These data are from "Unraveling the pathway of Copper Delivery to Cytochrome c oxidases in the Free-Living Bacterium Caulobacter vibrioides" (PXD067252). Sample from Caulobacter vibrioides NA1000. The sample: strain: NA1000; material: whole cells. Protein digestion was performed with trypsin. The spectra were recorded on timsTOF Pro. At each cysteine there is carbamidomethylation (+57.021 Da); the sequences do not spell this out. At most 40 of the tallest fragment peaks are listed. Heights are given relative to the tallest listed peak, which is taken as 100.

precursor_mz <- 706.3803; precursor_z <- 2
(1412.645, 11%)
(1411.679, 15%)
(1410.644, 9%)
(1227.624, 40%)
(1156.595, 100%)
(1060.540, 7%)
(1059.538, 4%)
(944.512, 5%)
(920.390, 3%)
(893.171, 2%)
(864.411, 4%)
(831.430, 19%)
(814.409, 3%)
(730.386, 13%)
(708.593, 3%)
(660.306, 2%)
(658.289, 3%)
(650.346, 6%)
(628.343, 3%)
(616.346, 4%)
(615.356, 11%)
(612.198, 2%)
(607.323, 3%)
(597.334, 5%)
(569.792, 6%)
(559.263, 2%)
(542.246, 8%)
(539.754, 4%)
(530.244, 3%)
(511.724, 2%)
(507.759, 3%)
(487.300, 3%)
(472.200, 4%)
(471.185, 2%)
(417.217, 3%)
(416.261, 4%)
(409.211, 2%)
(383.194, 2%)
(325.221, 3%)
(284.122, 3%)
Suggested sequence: LAAPDLTDQALQR
ID confidence: confident
Other possibilities: none found
Modifications: none
Chemical formula: C60H102N18O21
Calculated mass: 1410.7467 Da
Intensity explained: 66%
Bonds covered: 9 of 12
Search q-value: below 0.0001
From protein: Type IV secretory pathway, VirB11 ATPase (CCNA_02505, A0A0H3C9Y5)
Protein positions: 46-58
Protein's organism: Caulobacter vibrioides
Precursor neutral mass: 1410.746 Da
Residues whose order the peaks leave open: L1-A2, L11-R13
Labelled peaks:
mz,ion
284.12,int APD
416.26,y3
487.30,y4
542.25,int PDLTD
569.79,y10-H2O^2
615.36,y5
730.39,y6
814.41,y7-NH3
831.43,y7
944.51,y8
1059.54,y9
1156.60,y10
1227.62,y11